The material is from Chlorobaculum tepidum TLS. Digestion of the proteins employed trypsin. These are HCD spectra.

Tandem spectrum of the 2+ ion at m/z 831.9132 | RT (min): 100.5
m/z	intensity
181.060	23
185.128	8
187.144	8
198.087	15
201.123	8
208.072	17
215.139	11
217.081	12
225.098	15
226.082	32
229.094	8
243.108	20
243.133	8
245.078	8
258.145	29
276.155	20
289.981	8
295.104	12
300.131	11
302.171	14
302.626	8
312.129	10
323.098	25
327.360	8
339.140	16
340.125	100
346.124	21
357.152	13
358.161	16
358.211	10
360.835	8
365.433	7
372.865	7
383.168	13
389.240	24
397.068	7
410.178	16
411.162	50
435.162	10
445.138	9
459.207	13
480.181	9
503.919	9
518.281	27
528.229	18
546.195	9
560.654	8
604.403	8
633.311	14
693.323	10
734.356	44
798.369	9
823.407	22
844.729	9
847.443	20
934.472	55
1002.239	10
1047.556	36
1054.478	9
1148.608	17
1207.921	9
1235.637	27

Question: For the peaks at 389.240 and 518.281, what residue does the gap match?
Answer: Taking the difference yields 129.041, in agreement with glutamate (E), residue mass 129.043.

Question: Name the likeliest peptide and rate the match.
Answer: QNNASTISITDELEK [secure, 99%]

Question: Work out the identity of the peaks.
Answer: {"187.144": "int(TI-CO)", "201.123": "int(IS)", "215.139": "int(TI)", "217.081": "int(TD)", "225.098": "b2-H2O", "226.082": "b2-NH3", "229.094": "int(NN)", "243.108": "b2", "243.133": "int(EL)", "245.078": "int(DE)", "258.145": "y2-H2O", "276.155": "y2", "300.131": "int(NNA)", "302.171": "int(STI)", "339.140": "b3-H2O", "340.125": "b3-NH3", "346.124": "int(TDE)", "357.152": "b3", "358.161": "int(DEL)", "389.240": "y3", "410.178": "b4-H2O", "411.162": "b4-NH3", "459.207": "int(ITDE)", "518.281": "y4", "633.311": "y5", "734.356": "y6", "798.369": "b8-H2O", "847.443": "y7", "934.472": "y8", "1047.556": "y9", "1148.608": "y10", "1235.637": "y11"}

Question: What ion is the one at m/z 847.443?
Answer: The peak at m/z 847.443 is y7: the last 7 residues (ITDELEK), charge 1+.

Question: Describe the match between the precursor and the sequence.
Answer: Theoretical m/z = 831.9127, thus error = +0.6 ppm.